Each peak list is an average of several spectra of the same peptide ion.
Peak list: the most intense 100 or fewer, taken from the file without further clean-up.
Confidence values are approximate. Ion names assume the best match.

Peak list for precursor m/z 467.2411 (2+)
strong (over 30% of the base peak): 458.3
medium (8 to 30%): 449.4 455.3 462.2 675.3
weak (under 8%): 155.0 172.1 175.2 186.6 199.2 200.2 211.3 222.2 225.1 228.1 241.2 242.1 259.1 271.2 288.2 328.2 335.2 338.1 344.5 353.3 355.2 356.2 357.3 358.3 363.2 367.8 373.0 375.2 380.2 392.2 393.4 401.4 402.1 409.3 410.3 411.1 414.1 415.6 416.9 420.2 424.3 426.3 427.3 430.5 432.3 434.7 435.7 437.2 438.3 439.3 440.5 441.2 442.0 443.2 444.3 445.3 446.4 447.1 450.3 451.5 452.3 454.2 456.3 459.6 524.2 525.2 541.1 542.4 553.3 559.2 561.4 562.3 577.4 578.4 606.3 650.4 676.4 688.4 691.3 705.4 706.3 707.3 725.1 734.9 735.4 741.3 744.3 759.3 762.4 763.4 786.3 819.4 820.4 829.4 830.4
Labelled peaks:
y1: 175.2
y3: 375.2
y4: 462.2
y5: 561.4
y6: 675.3
y7: 762.4
y8: 819.4
y8++: 410.3
b2: 172.1
b3-H2O: 241.2
b5-NH3: 455.3
parent-H2O++: 458.3
b5-NH3 isotope: 456.3
y5 isotope: 562.3
y6 isotope: 676.4
y7 isotope: 763.4
y8 isotope: 820.4
Putative peptide: NGSNVSSLR [firm, 99%]
Chemical formula: C36H64N14O15
Monoisotopic mass: 932.4676 Da
Backbone bonds with an ion: 7 of 8
Taxon: Schizosaccharomyces pombe
Order taken from the database: S7-L8

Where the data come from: The sample material stems from Schizosaccharomyces pombe. The method of fragmentation was CID. Low-resolution MS/MS; allow 0.5 m/z on fragment masses.